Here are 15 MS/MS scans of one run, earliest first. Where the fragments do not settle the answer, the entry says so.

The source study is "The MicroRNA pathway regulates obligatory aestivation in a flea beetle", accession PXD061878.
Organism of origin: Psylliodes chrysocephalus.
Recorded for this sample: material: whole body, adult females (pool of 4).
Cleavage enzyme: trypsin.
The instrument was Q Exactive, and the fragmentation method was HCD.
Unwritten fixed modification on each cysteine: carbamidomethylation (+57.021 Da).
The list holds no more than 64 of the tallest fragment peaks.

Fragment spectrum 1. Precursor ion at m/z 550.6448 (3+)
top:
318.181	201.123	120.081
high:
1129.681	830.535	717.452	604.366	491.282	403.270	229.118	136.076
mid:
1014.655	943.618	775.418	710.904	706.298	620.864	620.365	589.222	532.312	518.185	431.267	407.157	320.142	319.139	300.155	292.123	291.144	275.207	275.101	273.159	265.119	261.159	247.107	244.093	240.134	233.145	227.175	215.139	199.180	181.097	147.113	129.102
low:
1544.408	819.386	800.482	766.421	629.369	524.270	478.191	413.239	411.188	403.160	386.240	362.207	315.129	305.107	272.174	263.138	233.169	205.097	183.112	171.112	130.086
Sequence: VEYQDALLLLSEKK with an M+1 precursor, probability 0.99
Calculated mass: 1647.9083 Da | Protein's organism: Psylliodes chrysocephalus
Marked peaks:
ion	m/z
y1-H2O	129.102
y1-NH3	130.086
Y immonium	136.076
y1	147.113
LL-CO internal	199.180
a2	201.123
LL internal	227.175
b2	229.118
QD internal	244.093
y2	275.207
DAL internal	300.155
QDA internal	315.129
y3-H2O	386.240
YQD internal	407.157
DALL internal	413.239
YQDA internal	478.191
y4	491.282
y5	604.366
y11-H2O++	620.365
y11-NH3++	620.864
y11++	629.369
b6	706.298
y12++	710.904
y6	717.452
y13-H2O++	766.421
y13++	775.418
b7	819.386
y7	830.535
y8	943.618
y9	1014.655
y10	1129.681

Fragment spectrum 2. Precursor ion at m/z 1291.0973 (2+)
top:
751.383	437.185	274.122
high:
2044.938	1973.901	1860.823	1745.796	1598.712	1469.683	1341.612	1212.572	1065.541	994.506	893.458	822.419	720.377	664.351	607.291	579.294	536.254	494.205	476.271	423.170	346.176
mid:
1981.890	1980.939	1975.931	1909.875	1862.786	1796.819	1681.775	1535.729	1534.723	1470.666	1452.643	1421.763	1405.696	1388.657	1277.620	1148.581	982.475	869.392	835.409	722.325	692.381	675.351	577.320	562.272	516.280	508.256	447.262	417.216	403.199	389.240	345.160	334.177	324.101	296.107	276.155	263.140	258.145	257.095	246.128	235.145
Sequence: LCYVALDFEQEM(ox)ATAASSTSLEK with an M+1 precursor, probability 0.99
Calculated mass: 2579.1771 Da | Protein's organism: Psylliodes chrysocephalus
Marked peaks:
ion	m/z
YV-CO internal	235.145
a2	246.128
y2-H2O	258.145
YV internal	263.140
b2	274.122
y2	276.155
CY-CO internal	296.107
CY internal	324.101
YVA internal	334.177
y3	389.240
CYV internal	423.170
b3	437.185
YVAL internal	447.262
y4	476.271
CYVA internal	494.205
a4	508.256
b4	536.254
y5	577.320
a5	579.294
b5	607.291
y6	664.351
a6	692.381
b6	720.377
y7	751.383
y8	822.419
b7	835.409
y9	893.458
b8	982.475
y10	994.506
y11	1065.541
y12-CH4SO	1148.581
y12	1212.572
y13-CH4SO	1277.620
y13	1341.612
y14-NH3	1452.643
y14	1469.683
y15-CH4SO	1534.723
y15-CH4SO isotope	1535.729
y15	1598.712
y16	1745.796
y17-CH4SO	1796.819
y17	1860.823
y18	1973.901
y19-CH4SO	1980.939
y19	2044.938

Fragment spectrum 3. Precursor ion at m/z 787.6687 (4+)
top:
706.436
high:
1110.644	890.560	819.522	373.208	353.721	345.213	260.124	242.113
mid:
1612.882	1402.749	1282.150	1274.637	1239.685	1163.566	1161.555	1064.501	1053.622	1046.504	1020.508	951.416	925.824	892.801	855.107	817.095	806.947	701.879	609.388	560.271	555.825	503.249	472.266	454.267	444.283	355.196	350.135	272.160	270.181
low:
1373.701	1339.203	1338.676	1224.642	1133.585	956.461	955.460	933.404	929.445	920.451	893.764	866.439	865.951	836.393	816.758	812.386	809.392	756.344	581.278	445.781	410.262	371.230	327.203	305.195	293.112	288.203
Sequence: TTGIVLDSGD(-h2o)GVTHTVPIYEGYALPHAILR, probability 0.45; alternatively TTGIVLDS(-h2o)GDGVTHTVPIYEGYALPHAILR, probability 0.15; alternatively TTGIVLDSGDGVTHT(-h2o)VPIYEGYALPHAILR, probability 0.10; alternatively TTGIVLDSGDGVT(-h2o)HTVPIYEGYALPHAILR, probability 0.10
Marked peaks (top candidate):
ion	m/z
b3-H2O	242.113
b3	260.124
GIV internal	270.181
TGI internal	272.160
y2	288.203
YE internal	293.112
y5++	305.195
y6-NH3++	345.213
YEG internal	350.135
y6++	353.721
b4-H2O	355.196
TGIV internal	371.230
b4	373.208
y7++	410.262
y8++	445.781
b5-H2O	454.267
PIYE internal	503.249
y10++	555.825
PIYEG internal	560.271
y5	609.388
y12++	701.879
y6	706.436
y14++	806.947
y23+++	816.758
y23+++ isotope	817.095
y7	819.522
y24+++	855.107
y8	890.560
y25+++	892.801
y26+++	925.824
y9	1053.622
y10	1110.644
y23++	1224.642
y11	1239.685
y24++	1282.150
b26++	1338.676
y12	1402.749
y14	1612.882

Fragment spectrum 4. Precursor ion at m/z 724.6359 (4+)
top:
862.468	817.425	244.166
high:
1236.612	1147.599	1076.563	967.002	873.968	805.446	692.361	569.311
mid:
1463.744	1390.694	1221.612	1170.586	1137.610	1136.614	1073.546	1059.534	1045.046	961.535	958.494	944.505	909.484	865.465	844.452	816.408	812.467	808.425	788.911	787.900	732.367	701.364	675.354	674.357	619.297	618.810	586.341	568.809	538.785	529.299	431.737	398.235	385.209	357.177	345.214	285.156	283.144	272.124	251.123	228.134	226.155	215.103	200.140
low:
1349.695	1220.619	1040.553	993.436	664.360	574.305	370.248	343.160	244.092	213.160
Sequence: KGTELYLGVDALGLNIYEKDDQLTPK with an M+2 precursor, probability 0.99
Calculated mass: 2892.5121 Da | Protein's organism: Psylliodes chrysocephalus
Marked peaks:
ion	m/z
LN-CO internal	200.140
VD internal	215.103
y2-H2O	226.155
LN internal	228.134
DQ internal	244.092
y2	244.166
GVD internal	272.124
GLN internal	285.156
GVDA internal	343.160
y3	345.214
DQL internal	357.177
LGVD internal	385.209
b8++	431.737
b5	529.299
b10++	538.785
b11++	574.305
y10++	618.810
b6-H2O	674.357
y11++	675.354
b6	692.361
y12++	732.367
y13++	788.911
b7	805.446
y14-H2O++	808.425
y7	816.408
y14++	817.425
b8-H2O	844.452
b8	862.468
y15++	873.968
y16++	909.484
y8	944.505
y17-NH3++	958.494
b9	961.535
y17++	967.002
y19++	1045.046
b10-NH3	1059.534
y9	1073.546
b10	1076.563
b11	1147.599
y10	1236.612
y11	1349.695
y12	1463.744

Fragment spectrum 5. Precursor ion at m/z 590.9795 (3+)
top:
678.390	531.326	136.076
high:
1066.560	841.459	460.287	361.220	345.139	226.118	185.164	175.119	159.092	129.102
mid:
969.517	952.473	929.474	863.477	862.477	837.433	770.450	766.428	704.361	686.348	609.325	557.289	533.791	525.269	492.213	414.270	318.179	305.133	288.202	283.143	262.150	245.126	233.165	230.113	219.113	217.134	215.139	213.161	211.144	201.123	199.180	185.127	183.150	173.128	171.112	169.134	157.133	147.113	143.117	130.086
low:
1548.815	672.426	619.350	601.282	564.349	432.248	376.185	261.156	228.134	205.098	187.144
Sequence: IVTQDFPQYFAVVSR with an M+1 precursor, probability 0.99
Calculated mass: 1768.9148 Da | Protein's organism: Psylliodes chrysocephalus
Marked peaks:
ion	m/z
Y immonium	136.076
AV-CO internal	143.117
AV internal	171.112
VT-CO internal	173.128
y1	175.119
a2	185.164
VT internal	201.123
b2	213.161
FA internal	219.113
PQ internal	226.118
TQ internal	230.113
y2-NH3	245.126
y2	262.150
FAV internal	318.179
TQD internal	345.139
y3	361.220
y4	460.287
y9-NH3++	525.269
y5	531.326
y9++	533.791
b5	557.289
y6	678.390
b6-H2O	686.348
b6	704.361
y7	841.459
b8	929.474
y8	969.517
y9	1066.560

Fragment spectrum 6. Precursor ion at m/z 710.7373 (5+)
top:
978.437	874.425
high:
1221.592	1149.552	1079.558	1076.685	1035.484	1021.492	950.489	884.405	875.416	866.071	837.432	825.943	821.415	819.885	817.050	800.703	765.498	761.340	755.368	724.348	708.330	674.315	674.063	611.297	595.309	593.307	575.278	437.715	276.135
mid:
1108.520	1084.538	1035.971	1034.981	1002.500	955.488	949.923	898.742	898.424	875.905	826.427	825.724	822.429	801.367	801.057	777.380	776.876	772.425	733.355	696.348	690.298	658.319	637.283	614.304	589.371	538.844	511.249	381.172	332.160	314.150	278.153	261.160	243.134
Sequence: FRCPEALFQPSFLGMESCGIHETVYNSIMK with an M+1 precursor, probability 0.99
Calculated mass: 3547.6397 Da
Marked peaks:
ion	m/z
LF internal	261.160
FQ internal	276.135
y2	278.153
PSF-H2O internal	314.150
PSF internal	332.160
b6++	381.172
b7++	437.715
b8++	511.249
b9++	575.278
y10++	611.297
b11-H2O++	658.319
b5	690.298
y12++	696.348
y6	755.368
b6	761.340
y21+++	800.703
y14++	819.885
b7	874.425
y15++	884.405
y16++	949.923
y8	955.488
y17++	978.437
b8	1021.492
y18++	1034.981
y18++ isotope	1035.484
y9	1084.538
y19++	1108.520
b9	1149.552
y10	1221.592

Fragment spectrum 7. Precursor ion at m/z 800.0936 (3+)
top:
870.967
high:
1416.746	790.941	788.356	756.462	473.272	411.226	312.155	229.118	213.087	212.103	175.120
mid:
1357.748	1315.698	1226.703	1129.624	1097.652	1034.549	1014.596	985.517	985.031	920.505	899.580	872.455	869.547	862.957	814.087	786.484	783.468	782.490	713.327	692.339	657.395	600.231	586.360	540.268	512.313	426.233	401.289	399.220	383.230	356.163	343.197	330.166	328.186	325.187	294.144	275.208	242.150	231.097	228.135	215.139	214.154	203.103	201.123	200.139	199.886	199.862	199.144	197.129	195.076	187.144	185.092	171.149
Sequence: ETVVEVPNITWDDIGGLANVKK with an M+1 precursor, probability 0.99
Calculated mass: 2396.2587 Da | Protein's organism: Psylliodes chrysocephalus
Marked peaks:
ion	m/z
a2	203.103
b2-H2O	213.087
IGG internal	228.135
b2	231.097
GLA internal	242.150
y2	275.208
b3-H2O	312.155
PNI internal	325.187
VVE internal	328.186
b3	330.166
b4-H2O	411.226
PNIT internal	426.233
b5-H2O	540.268
y8	786.484
y16++	870.967
y9	899.580
y17++	920.505
y18++	985.031
y10	1014.596
y19++	1034.549
y11	1129.624
y12	1315.698
y13	1416.746

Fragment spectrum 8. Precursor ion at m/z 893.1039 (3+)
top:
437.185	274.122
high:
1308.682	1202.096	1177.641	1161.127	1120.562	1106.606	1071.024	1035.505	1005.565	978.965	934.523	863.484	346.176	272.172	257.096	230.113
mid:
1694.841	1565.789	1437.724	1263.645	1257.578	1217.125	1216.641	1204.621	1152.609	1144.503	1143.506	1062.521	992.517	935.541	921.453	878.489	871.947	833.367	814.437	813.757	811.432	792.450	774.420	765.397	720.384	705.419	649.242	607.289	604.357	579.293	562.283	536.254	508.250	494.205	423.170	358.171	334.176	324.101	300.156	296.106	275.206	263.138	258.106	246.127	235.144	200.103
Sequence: ICYVALDFEQDLAIAQSTSCLEK with an M+3 precursor, probability 0.45
Marked peaks:
ion	m/z
a2	246.127
b2	274.122
b3	437.185
b4	536.254
a5	579.293
b5	607.289

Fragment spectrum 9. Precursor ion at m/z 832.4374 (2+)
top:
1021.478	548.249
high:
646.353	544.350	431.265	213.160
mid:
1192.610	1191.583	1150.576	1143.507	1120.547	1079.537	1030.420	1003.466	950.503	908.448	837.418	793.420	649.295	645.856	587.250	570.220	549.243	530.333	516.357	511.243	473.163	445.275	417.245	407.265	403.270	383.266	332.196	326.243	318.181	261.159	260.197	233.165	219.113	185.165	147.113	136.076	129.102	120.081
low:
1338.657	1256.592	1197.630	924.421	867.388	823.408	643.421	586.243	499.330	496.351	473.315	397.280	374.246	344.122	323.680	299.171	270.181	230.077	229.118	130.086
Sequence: WGEHEIDYILFLK with an M+1 precursor, probability 0.70
Marked peaks:
ion	m/z
F immonium	120.081
y1-H2O	129.102
y1-NH3	130.086
Y immonium	136.076
y1	147.113
y2	260.197
y3	407.265
y10++	645.856
y10++ isotope	646.353
parent-NH3++	823.408
b8	1030.420
b9	1143.507
b10	1256.592

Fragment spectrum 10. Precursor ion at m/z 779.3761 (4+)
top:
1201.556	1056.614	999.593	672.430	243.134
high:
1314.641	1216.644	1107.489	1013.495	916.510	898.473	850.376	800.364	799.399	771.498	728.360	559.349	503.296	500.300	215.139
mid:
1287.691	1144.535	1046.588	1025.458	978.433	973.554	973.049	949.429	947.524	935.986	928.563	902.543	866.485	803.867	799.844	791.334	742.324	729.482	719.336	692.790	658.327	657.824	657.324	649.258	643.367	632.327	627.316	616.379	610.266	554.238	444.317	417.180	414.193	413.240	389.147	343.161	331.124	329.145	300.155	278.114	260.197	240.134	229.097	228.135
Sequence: SDQKPYMQEYNVDLNACGPMVLDALIK with an M+2 precursor, probability 0.95; alternatively SDQKPYMQEYNVDLN(deam)ACGPMVLDALIK with an M+1 precursor, probability 0.05
Calculated mass: 3111.4715 Da | Protein's organism: Psylliodes chrysocephalus
Marked peaks (top candidate):
ion	m/z
y2	260.197
LDA internal	300.155
NVD internal	329.145
b3	331.124
DLN internal	343.161
MQE internal	389.147
LDAL internal	413.240
b7-NH3++	417.180
y4	444.317
y9++	500.300
b9++	554.238
y5	559.349
PMVLDA internal	627.316
y6	672.430
b11++	692.790
b6	719.336
y25++++	728.360
b12++	742.324
y7	771.498
b13-NH3++	791.334
b13++	799.844
b7	850.376
y8	902.543
b8	978.433
y9	999.593
y10	1056.614
b9	1107.489
y11	1216.644
y12	1287.691

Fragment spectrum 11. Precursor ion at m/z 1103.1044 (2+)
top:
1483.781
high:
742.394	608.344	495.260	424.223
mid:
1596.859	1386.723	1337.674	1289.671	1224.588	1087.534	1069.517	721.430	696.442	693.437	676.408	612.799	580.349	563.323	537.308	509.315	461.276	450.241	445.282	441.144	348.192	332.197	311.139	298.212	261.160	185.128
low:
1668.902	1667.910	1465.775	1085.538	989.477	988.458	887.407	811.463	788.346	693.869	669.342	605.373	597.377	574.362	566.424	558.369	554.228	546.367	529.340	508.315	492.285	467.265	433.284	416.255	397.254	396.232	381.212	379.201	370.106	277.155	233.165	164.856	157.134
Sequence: LFYLALPPSVYEDVTVHIK with an M+1 precursor, probability 0.99
Calculated mass: 2203.1929 Da | Protein's organism: Psylliodes chrysocephalus
Marked peaks:
ion	m/z
LA-CO internal	157.134
LA internal	185.128
a2	233.165
b2	261.160
YL internal	277.155
LAL internal	298.212
FY internal	311.139
YLA internal	348.192
PPSV internal	381.212
a3	396.232
y3	397.254
b3	424.223
YLAL internal	461.276
FYLA internal	495.260
a4	509.315
b4	537.308
y5-NH3	580.349
y5	597.377
b5	608.344
a6	693.437
y12++	693.869
y6	696.442
b6	721.430
y13++	742.394
y7	811.463
y11	1289.671
y12	1386.723
y13-H2O	1465.775
y13	1483.781
y14	1596.859
y15	1667.910
y15 isotope	1668.902

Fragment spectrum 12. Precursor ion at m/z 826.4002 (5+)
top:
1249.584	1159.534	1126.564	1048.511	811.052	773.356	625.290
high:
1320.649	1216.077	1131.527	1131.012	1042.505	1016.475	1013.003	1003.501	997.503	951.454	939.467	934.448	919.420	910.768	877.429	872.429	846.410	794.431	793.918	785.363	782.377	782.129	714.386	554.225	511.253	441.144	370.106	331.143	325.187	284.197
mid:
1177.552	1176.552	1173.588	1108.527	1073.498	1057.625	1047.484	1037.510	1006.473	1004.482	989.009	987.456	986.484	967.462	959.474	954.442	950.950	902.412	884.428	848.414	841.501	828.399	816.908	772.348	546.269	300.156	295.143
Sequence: LLEMNLMSAPQVADAILGN(deam)NMFTHYDRPHVAQLCEK, probability 0.60; alternatively LLEMNLMSAPQVADAILGNN(deam)MFTHYDRPHVAQLCEK, probability 0.15
Marked peaks (top candidate):
ion	m/z
ILG internal	284.197
DAI internal	300.156
PQV internal	325.187
PQVAD internal	511.253
b6	714.386
y19+++	773.356
y20+++	811.052
b7-NH3	828.399
y22+++	872.429
y14++	877.429
y23+++	910.768
y24+++	934.448
y15++	950.950
y15++ isotope	951.454
y25+++	967.462
b9-NH3	986.484
b9	1003.501
y16++	1016.475
y27+++	1042.505
y17++	1073.498
y18++	1131.012
y19++	1159.534
y31+++	1176.552
y20++	1216.077

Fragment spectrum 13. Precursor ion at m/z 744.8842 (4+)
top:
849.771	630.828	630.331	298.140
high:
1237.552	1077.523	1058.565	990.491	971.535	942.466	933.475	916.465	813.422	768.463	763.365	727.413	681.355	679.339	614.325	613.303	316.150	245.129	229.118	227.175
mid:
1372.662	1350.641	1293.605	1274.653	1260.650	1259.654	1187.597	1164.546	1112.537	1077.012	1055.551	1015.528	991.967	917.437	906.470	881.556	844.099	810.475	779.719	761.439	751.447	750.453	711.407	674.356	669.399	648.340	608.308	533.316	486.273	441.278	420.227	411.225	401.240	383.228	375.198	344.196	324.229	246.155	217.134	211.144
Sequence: IDSIPLLAGLHSGSEIGEMLESLHTEAR with an M+1 precursor, probability 0.99
Calculated mass: 2974.5070 Da | Protein's organism: Psylliodes chrysocephalus
Marked peaks:
ion	m/z
b2	229.118
y2	246.155
b3-H2O	298.140
b3	316.150
IPL internal	324.229
y3	375.198
b4-H2O	411.225
y5	613.303
y22+++	779.719
y7	813.422
y24+++	849.771
y26+++	916.465
y8	942.466
y18++	991.967
y9	1055.551
y20++	1077.012
y20++ isotope	1077.523
y21++	1112.537
y12	1372.662

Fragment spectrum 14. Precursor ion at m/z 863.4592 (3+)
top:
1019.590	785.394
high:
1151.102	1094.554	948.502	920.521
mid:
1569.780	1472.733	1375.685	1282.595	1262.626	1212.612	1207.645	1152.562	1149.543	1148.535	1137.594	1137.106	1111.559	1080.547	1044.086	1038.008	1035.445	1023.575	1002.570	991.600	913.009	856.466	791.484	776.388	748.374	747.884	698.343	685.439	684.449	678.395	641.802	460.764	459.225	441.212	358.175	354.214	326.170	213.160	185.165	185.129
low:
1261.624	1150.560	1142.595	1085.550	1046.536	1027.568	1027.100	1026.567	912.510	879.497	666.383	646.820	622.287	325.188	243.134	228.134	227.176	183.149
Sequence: KGPAPLNLEVPPYTYPEEGLLIVG with a sodium ion in place of a proton (+21.982 Da) (unlocalised), probability 0.90
Protein's organism: Psylliodes chrysocephalus
Marked peaks:
ion	m/z
IV-CO internal	185.165
IV internal	213.160
LL internal	227.176
LN internal	228.134
LE internal	243.134
PLN internal	325.188
EVP internal	326.170
b4	354.214
PPY internal	358.175
PPYT internal	459.225
b9++	460.764
PPYTY internal	622.287
PLNLEV internal	666.383
b7	678.395
b8	791.484
b9	920.521
y9	948.502
a10	991.600
b10-NH3	1002.570
b10	1019.590
b19++	1038.008
b20-H2O++	1085.550
b20++	1094.554
y10	1111.559
b21++	1151.102
b22++	1207.645
y11	1212.612
y12	1375.685
y13	1472.733
y14	1569.780

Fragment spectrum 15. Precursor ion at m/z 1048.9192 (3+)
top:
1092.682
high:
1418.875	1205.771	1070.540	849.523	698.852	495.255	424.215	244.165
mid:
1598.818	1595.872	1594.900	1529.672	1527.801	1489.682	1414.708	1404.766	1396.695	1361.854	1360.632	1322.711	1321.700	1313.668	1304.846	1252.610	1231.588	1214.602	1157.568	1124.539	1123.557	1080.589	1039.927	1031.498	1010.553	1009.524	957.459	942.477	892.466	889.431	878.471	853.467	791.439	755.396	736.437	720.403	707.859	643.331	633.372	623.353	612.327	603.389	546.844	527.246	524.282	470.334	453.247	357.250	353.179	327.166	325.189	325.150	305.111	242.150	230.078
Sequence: NDEELN(deam)KLLSGVTIAQGGVLPNIQAVLLPK, probability 0.85; alternatively N(deam)DEELNKLLSGVTIAQGGVLPNIQAVLLPK, probability 0.05
Calculated mass: 3143.7442 Da | Error: -2.7 ppm
Marked peaks (top candidate):
ion	m/z
b2	230.078
IQ internal	242.150
y2	244.165
LPN internal	325.189
y3	357.250
PNIQ internal	453.247
y4	470.334
PNIQA internal	524.282
y10++	546.844
y11++	603.389
PNIQAV internal	623.353
b13-H2O++	698.852
b13++	707.859
b14-H2O++	755.396
b17++	892.466
b8	957.459
b9	1070.540
y10	1092.682
b10	1157.568
y11	1205.771
b11	1214.602
y12	1304.846
b12	1313.668
y13	1361.854
b13-H2O	1396.695
b13	1414.708
y14	1418.875
b14	1527.801
b15	1598.818